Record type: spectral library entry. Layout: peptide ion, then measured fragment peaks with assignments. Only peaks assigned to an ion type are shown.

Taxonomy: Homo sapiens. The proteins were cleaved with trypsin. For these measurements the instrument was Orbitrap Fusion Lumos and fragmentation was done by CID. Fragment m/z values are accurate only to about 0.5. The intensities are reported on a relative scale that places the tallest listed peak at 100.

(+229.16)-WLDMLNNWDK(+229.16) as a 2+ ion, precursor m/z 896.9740
376.2, 37 = y1
416.2, 24 = b1
491.4, 22 = y2
644.3, 100 = b3
888.2, 81 = p-H2O++
905.5, 32 = y5
1002.6, 24 = b6
1149.6, 85 = y7
1150.5, 41 = y7 iso1
1264.7, 23 = y8
1377.7, 31 = y9
1417.6, 48 = b9
Match probability: 0.99

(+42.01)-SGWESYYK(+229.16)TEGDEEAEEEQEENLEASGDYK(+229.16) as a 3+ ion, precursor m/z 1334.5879
539.4, 4 = y2
654.5, 2 = y3
711.5, 11 = y4
798.5, 17 = y5
799.5, 2 = y5 iso1
869.5, 17 = y6
870.3, 3 = y6 iso1
915.4, 3 = b7
980.6, 5 = y7-H2O
998.6, 23 = y7
1100.1, 2 = y17++
1111.6, 5 = y8
1225.6, 9 = y9
1250.7, 3 = y20++
1272.6, 14 = b8
1273.6, 3 = b8 iso1
1354.7, 5 = y10
1365.7, 3 = y22++
1373.7, 7 = b9
1389.3, 2 = b21++
1483.7, 5 = y11
1493.7, 10 = b23-H2O++
1502.8, 100 = b23++ or b10
1544.4, 4 = y23++
1567.3, 12 = b24++
1602.7, 15 = b25++
1616.8, 4 = y24-H2O++
1674.8, 3 = b12
1732.3, 3 = b28++
1804.8, 3 = b29-H2O++
1814.0, 9 = b29++
1932.8, 8 = b14
1933.9, 2 = b14 iso1
Match probability: 0.99

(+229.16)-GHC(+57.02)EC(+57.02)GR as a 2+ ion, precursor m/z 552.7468
175.2, 5 = y1
259.3, 3 = a1
287.2, 11 = b1
375.3, 5 = y3-NH3
392.2, 54 = y3
396.3, 7 = a2
424.3, 20 = b2
437.2, 14 = b5++
465.8, 17 = b6++
521.4, 22 = y4
544.1, 100 = p-H2O++
584.3, 11 = b3
664.2, 5 = y5-NH3
681.3, 14 = y5
685.4, 10 = a4
713.4, 64 = b4
714.4, 4 = b4 iso1
818.4, 20 = y6
873.4, 9 = b5
930.4, 22 = b6
Match probability: 0.99

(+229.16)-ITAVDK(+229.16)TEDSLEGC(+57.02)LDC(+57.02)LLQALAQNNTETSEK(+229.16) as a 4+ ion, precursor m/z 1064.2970
376.3, 21 = y1
505.4, 18 = y2
592.4, 14 = y3
693.4, 36 = y4
822.4, 16 = y5
881.0, 53 = b12++
923.5, 20 = y6
989.6, 24 = b14++
1037.5, 38 = y7
1038.5, 16 = y7 iso1
1046.1, 15 = b15++
1103.8, 29 = b16++
1134.5, 12 = y8-NH3
1151.6, 44 = y8
1152.7, 21 = y8 iso1
1240.3, 39 = b18++
1262.6, 19 = y9-NH3
1279.6, 33 = y9
1280.6, 14 = y9 iso1
1288.1, 33 = b19-NH3++ or b19-H2O++
1296.9, 75 = b19++
1333.6, 19 = y10-NH3
1350.7, 27 = y10
1360.9, 50 = b20++
1396.4, 66 = b21++
1452.9, 100 = b22++
1463.8, 11 = y11
1488.5, 74 = b23++
Match probability: 0.99

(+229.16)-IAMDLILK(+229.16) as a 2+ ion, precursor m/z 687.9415
343.2, 26 = b1
376.3, 69 = y1
414.3, 22 = b2
489.4, 46 = y2
602.4, 31 = y3
660.4, 97 = b4
679.0, 44 = p-H2O++
715.6, 100 = y4
716.5, 11 = y4 iso1
773.4, 38 = b5
830.6, 20 = y5
886.6, 36 = b6
961.6, 31 = y6
999.6, 39 = b7
1000.7, 12 = b7 iso1
1032.7, 53 = y7
Match probability: 0.99